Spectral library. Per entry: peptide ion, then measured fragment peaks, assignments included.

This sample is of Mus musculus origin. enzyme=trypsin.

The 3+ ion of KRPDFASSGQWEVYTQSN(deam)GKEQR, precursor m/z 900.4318
* 129.10,119
* 130.07,154
* 136.08,136 = imm Y
* 159.09,410 = imm W
* 175.12,195 = y1
* 268.18,137 = b2-NH3
* 285.20,167 = b2
* 303.18,362 = y2
* 497.28,263 = b4
* 524.75,245 = y9++
* 537.77,166 = b10++
* 606.29,205 = y10++
* 616.81,144
* 617.34,939 = y5
* 630.81,282 = b11++
* 681.33,125
* 686.82,209 = b12-NH3++
* 695.33,999 = b12++
* 730.87,188
* 732.36,511 = y6
* 736.36,132 = b13-NH3++
* 744.86,663 = b13++
* 819.39,702 = y7
* 826.39,223 = b14++
* 868.42,166 = b15-NH3++
* 876.92,119 = b15++
* 894.43,185 = prec-H2O+++
* 894.75,271 = prec-NH3+++
* 930.43,126 = y8-NH3
* 940.95,122 = b16++
* 947.45,490 = y8
* 948.44,154
* 1048.50,834 = y9
* 1074.54,393 = b10
* 1211.56,890 = y10
* 1260.60,135 = b11
* 1310.64,326 = y11
* 1389.65,241 = b12
* 1439.68,146 = y12
* 1488.72,188 = b13
P(correct): 0.99

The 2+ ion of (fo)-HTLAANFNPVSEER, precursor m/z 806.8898
* 110.07,551 = imm H
* 120.08,104 = imm F
* 126.06,215
* 129.10,178
* 136.08,187
* 138.05,237
* 147.11,114
* 166.06,333 = b1
* 168.06,90
* 175.12,325 = y1
* 204.09,233
* 216.10,124
* 221.10,140
* 223.08,127
* 239.11,205 = a2
* 249.10,428 = b2-H2O
* 267.11,999 = b2
* 304.16,202 = y2
* 334.19,183
* 336.16,98
* 352.20,164 = a3
* 362.18,378 = b3-H2O
* 380.19,495 = b3
* 433.22,196 = b4-H2O
* 451.23,578 = b4
* 520.23,131 = y4
* 522.27,180 = b5
* 636.31,94 = b6
* 716.36,414 = y6
* 784.38,88
* 789.38,125
* 797.88,263 = prec-H2O++
* 798.38,336 = prec-H2O++ 13C
* 830.40,241 = y7
* 937.38,87
* 977.47,292 = y8
* 1091.51,467 = y9
* 1162.55,729 = y10
* 1233.59,629 = y11
* 1346.68,274 = y12
P(correct): 0.90